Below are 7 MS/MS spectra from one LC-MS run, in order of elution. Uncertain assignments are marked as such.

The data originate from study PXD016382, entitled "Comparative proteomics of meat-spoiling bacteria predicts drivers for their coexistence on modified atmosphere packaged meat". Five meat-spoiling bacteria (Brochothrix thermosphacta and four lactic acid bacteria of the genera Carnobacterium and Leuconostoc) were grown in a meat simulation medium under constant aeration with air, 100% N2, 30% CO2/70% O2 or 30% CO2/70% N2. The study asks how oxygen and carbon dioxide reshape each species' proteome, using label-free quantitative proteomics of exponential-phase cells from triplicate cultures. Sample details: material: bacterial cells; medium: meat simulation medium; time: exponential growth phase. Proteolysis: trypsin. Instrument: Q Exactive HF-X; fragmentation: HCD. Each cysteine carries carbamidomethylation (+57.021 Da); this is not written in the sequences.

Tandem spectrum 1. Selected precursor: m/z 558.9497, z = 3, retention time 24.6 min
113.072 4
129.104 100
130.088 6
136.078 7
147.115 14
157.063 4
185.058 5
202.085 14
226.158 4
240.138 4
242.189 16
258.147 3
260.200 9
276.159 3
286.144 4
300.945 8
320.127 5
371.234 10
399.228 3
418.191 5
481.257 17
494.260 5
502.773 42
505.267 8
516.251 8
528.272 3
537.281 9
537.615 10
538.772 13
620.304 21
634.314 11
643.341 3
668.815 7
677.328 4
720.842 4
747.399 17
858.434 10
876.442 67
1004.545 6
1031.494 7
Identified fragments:
y1 +K 147.115
y2 +E 276.159
y5 +WQS 677.328
y8 +PQE 1031.494
y8^2 516.251
b3 +M[Oxidation]RN 418.191
b5 +PK 643.341
y1-18 129.104
y1-17 130.088
y2-18 258.147
y10-17^2 620.304
precursor-64^3 537.281
precursor-64^3 iso1 537.615
Assignment: M[Oxidation]RNPKPQEWQSEK at M+1 (confidence 90%)
Chemical formula: C71H112N22O23S | Calculated monoisotopic mass: 1672.7991 Da

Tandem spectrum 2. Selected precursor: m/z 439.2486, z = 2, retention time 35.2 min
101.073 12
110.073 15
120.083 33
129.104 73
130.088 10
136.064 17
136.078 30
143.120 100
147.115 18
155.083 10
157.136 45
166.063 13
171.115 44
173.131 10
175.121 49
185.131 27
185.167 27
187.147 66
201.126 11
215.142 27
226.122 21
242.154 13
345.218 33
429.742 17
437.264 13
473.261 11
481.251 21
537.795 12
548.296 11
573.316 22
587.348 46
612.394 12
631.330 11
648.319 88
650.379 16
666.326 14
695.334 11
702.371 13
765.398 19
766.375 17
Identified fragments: none
Assignment: not identified

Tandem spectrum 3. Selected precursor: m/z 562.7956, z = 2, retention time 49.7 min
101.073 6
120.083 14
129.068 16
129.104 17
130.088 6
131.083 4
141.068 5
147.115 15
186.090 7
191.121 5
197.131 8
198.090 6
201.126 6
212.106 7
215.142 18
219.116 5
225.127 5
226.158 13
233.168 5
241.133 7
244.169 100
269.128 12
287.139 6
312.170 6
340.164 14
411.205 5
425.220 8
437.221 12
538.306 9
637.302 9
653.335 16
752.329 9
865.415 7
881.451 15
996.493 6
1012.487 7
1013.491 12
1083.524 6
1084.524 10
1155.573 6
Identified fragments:
y3 +YSR 425.220
y4 +I 538.306
y5 +D 653.335
y7 +DL 881.451
b2-18 225.127
a2 215.142
Assignment: EIDLDIYSR at M+1 (confidence 80%)

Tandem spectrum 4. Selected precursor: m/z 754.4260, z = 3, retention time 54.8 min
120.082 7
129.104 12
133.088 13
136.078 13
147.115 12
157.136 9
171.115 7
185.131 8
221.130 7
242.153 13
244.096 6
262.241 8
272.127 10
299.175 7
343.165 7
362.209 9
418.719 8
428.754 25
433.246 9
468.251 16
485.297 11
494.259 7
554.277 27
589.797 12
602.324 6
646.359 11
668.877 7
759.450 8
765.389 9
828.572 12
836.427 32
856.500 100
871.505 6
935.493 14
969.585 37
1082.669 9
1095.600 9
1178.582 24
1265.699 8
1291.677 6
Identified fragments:
y1 +K 147.115
y3 +SQ 362.209
y4 +A 433.246
y6 +NV 646.359
y7 +L 759.450
y8 +P 856.500
y8^2 428.754
y9 +L 969.585
y9^2 485.297
y10 +I 1082.669
b6 602.324
b7 +Y 765.389
b8 +A 836.427
b8^2 418.719
b9 +V 935.493
b9^2 468.251
b11^2 +GD 554.277
b12 +A 1178.582
b12^2 589.797
b13 +I 1291.677
y1-18 129.104
int(AI-28) 157.136
int(AV) 171.115
int(AI) 185.131
int(GDA) 244.096
int(VGD) 272.127
int(AVGD) 343.165
immonium Y 136.078
Assignment: TSAKDVYAVGDAILPLNVASQK at M+1 (confidence 99%)
Chemical formula: C100H166N26O33 | Calculated monoisotopic mass: 2259.2111 Da

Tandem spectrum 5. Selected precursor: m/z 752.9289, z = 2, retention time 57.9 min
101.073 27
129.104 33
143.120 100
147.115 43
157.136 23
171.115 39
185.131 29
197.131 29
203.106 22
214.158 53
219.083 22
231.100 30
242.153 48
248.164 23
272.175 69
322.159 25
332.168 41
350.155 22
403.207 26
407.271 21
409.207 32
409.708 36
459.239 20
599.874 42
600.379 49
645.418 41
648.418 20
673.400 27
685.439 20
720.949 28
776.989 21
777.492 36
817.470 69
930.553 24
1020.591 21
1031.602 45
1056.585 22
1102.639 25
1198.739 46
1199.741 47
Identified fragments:
y2 +PR 272.175
y5 +LFI 645.418
y7 +GN[Deamidated] 817.470
y8 +L 930.553
y9 +T 1031.602
y10 +A 1102.639
b2 +AI 185.131
b3 +M[Oxidation] 332.168
b4 +A 403.207
b11-64 1056.585
a2 157.136
Assignment: AIM[Oxidation]AATLGN[Deamidated]LFIPR (confidence 98%)
Chemical formula: C68H113N17O19S | Calculated monoisotopic mass: 1503.8119 Da | Error: +20.8 ppm

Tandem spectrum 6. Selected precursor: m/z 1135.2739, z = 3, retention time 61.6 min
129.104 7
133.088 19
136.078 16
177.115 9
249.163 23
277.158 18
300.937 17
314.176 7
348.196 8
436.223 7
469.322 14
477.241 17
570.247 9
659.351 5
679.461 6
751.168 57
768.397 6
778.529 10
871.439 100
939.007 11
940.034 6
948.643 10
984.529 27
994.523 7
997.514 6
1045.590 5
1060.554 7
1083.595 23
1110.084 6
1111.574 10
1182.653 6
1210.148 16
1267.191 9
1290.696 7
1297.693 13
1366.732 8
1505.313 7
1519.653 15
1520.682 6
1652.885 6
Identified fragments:
y8 871.439
y8^2 436.223
y9 +I 984.529
y10 +V 1083.595
y12 +DV 1297.693
b4 469.322
b6 +PI 679.461
b7 +V 778.529
b9 +GI 948.643
b15 1652.885
b18^2 +PDE 997.514
b20^2 +ID 1111.574
b23^2 +VVI 1267.191
int(DVV) 314.176
int(PDEID) 570.247
Assignment: KLNIPIVGIVDTNCDPDEIDVVIPANDDAIR (confidence 90%)
Chemical formula: C147H243N39O51S | Calculated monoisotopic mass: 3402.7341 Da | Error: +19.3 ppm

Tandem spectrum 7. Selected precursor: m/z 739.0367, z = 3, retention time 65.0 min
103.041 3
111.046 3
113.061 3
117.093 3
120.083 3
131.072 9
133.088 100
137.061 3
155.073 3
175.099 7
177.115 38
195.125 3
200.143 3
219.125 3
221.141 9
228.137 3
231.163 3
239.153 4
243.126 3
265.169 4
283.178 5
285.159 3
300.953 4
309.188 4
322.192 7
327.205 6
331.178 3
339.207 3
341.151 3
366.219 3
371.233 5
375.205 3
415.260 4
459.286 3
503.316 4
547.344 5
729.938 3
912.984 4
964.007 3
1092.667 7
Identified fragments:
y2 +FR 322.192
y15^2 912.984
immonium F 120.083
Assignment: QCTPDQIQALAEFFKDFR at M+1 (confidence 25%)